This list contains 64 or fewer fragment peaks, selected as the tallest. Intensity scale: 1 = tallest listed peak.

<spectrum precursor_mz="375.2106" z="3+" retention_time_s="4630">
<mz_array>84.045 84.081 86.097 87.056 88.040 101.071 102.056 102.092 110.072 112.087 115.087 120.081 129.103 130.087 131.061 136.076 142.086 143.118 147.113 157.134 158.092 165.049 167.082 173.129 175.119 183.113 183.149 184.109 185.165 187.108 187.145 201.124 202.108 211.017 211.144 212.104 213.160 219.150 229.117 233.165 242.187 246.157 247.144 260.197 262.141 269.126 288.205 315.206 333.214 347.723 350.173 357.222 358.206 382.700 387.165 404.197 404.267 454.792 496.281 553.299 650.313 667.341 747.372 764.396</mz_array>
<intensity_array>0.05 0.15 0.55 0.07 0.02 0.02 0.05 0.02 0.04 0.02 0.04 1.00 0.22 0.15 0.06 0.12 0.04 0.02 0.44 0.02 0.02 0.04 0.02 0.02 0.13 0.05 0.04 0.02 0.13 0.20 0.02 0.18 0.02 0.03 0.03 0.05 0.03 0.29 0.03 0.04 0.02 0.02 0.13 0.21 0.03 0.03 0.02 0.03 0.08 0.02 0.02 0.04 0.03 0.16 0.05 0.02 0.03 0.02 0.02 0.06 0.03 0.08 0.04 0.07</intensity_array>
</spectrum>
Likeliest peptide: FVLPNGYK[Carboxymethyl]K
Probability: 75%
Alternative assignments: n/a
Neutral mass: 1122.610 Da
What each peak is: K-NH3 immonium 84.081, L/I immonium 86.097, N immonium 87.056, F immonium 120.081, y1-H2O 129.103, y1-NH3 130.087, Y immonium 136.076, y1 147.113, LP-CO internal 183.149, PN-CO internal 184.109, VL-CO internal 185.165, LP internal 211.144, PN internal 212.104, VL internal 213.160, a2 219.150, b2 247.144, PNG internal 269.126, y2 333.214, YK[Carboxymethyl] internal 350.173, y6(2+) 382.700, y3 496.281, y4 553.299, y5-NH3 650.313, y5 667.341, y6-NH3 747.372, y6 764.396

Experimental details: The study covers Caenorhabditis elegans and Homo sapiens. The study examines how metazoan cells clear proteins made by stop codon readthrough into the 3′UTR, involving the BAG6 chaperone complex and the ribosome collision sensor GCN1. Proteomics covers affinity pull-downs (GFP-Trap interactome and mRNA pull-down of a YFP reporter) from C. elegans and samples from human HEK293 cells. The protein sample was treated with trypsin for digestion. The instrument was Q Exactive HF, and the fragmentation method was HCD.